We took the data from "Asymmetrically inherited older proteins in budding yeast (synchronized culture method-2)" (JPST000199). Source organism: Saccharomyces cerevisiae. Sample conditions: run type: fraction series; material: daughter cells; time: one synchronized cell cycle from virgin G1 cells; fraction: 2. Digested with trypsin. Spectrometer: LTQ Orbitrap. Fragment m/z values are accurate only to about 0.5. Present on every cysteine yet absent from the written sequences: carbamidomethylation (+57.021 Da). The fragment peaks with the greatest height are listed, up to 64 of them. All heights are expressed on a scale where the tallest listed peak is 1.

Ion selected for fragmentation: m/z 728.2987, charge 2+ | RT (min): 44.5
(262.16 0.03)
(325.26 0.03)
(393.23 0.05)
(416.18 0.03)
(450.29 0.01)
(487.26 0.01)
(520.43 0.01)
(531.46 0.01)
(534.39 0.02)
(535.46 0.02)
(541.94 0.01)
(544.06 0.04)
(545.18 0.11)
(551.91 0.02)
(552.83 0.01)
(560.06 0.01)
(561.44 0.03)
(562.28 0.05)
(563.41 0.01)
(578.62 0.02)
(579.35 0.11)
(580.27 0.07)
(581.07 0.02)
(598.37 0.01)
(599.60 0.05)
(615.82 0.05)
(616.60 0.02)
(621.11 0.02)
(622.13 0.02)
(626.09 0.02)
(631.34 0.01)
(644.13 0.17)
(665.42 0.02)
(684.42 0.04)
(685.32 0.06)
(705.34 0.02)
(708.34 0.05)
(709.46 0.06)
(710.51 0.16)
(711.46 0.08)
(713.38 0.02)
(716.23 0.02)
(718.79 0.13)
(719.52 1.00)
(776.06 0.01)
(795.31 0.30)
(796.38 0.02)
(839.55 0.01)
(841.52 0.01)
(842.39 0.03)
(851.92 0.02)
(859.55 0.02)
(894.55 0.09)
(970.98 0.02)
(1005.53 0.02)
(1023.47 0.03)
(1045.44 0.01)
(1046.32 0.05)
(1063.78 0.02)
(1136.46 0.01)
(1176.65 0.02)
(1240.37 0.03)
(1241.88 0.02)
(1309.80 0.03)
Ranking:
1. QSGCEVSEWMDK: 99%
Precursor mass error: +1.5 ppm | Share of listed intensity explained: 53% | Bonds covered: 7 of 11 | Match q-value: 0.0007 | From protein: ATP-dependent RNA helicase ROK1 (ROK1, P45818) | Residues: 493-504 | Observed mass: 1454.583 Da | Order not fixed by the main ion series: Q1-C4, D11-K12
Peak assignments: {"y2": 262.16, "y3": 393.23, "b4-NH3": 416.18, "b5-NH3": 545.18, "y4-H2O": 561.44, "y4": 579.35, "y5": 708.34, "parent-H2O²⁺": 719.52, "y6": 795.31, "y6+i": 796.38, "y7": 894.55, "y8": 1023.47}